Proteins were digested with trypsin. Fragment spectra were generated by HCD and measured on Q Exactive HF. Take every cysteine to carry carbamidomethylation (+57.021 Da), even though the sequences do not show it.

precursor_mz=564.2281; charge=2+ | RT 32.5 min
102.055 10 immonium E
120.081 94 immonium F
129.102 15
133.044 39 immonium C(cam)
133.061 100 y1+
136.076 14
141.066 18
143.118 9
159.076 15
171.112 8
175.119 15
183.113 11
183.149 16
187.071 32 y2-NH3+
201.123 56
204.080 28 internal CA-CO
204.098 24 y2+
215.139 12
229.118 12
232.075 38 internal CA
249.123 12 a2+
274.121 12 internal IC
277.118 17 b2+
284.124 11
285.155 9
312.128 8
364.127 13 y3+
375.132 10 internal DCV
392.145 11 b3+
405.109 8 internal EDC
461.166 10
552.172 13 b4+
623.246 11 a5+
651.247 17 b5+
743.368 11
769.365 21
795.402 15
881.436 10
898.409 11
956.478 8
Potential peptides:
* FEDCVICAN - confident
Theoretical neutral mass: 1126.4423 Da
Precursor mass error: -0.6 ppm
Cleavages seen: 7 of 8
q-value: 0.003
Precursor neutral mass: 1126.442 Da
Peptide ends: one end was not made by the enzyme
Stretches of unproven order: F1-E2